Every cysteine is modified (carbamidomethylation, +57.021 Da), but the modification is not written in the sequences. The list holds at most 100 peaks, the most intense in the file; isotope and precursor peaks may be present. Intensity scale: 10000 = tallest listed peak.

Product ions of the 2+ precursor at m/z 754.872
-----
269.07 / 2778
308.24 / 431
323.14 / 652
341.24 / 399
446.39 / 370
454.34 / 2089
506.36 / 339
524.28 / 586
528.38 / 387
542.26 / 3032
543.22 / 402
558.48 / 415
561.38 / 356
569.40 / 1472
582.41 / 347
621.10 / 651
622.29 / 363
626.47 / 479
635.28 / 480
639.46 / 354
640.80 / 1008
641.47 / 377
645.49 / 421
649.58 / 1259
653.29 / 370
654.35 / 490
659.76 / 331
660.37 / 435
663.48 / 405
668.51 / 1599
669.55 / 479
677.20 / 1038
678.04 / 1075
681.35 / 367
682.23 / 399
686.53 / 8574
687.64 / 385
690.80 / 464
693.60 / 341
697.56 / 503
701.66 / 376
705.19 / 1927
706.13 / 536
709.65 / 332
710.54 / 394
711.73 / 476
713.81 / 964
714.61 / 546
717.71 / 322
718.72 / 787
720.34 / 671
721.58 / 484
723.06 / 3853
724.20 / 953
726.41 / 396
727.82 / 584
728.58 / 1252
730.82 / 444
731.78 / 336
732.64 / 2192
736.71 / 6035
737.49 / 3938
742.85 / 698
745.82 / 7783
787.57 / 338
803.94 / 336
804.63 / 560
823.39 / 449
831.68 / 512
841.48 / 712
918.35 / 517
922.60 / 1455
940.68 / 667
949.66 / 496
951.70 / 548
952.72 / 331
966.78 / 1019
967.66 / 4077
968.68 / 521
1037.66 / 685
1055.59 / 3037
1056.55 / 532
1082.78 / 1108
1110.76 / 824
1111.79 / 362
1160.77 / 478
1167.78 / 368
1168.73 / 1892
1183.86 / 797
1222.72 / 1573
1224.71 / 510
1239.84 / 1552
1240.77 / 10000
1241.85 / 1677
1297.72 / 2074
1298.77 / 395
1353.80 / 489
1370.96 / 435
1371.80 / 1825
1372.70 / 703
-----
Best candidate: HMGTDYK(+8)VDIEGK(+8)
Estimated confidence: almost certain
Modifications: a heavy SILAC label on K7 and a heavy SILAC label on K13
Elemental formula: C52[13C]12H101N13[15N]4O22S
Monoisotopic mass: 1507.7312 Da
Intensity explained: 57%
Taxon: Staphylococcus aureus
Precursor neutral mass: 1507.729 Da
Order not shown by the fragments: G3-T4, G12-K13
Peaks accounted for: 341.24 (y3+) | 454.34 (y4+) | 569.40 (y5+) | 668.51 (y6+) | 804.63 (y7+) | 967.66 (y8+) | 1082.78 (y9+) | 1240.77 (y11+) | 1371.80 (y12+) | 686.53 (y12++) | 269.07 (b2+) | 542.26 (b5+) | 841.48 (b7+) | 940.68 (b8+) | 1055.59 (b9+) | 1168.73 (b10+) | 1297.72 (b11+) | 649.58 (b11++) | 787.57 (y7-NH3+) | 949.66 (y8-H2O+) | 1222.72 (y11-H2O+) | 1353.80 (y12-H2O+) | 308.24 (b3-H2O+) | 524.28 (b5-H2O+) | 823.39 (b7-H2O+) | 922.60 (b8-H2O+) | 1037.66 (b9-H2O+) | 745.82 (parent-H2O++) | 543.22 (b5+ isotope) | 669.55 (y6+ isotope) | 968.68 (y8+ isotope) | 1056.55 (b9+ isotope) | 1241.85 (y11+ isotope) | 1298.77 (b11+ isotope) | 1372.70 (y12+ isotope)

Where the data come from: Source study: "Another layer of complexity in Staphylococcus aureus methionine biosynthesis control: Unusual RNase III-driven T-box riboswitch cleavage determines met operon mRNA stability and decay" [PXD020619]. The sample was sourced from Staphylococcus aureus subsp. aureus str. Newman. Cleaved with trypsin. Ions fragmented via CID. Fragment masses are of low resolution, good to about 0.5 m/z.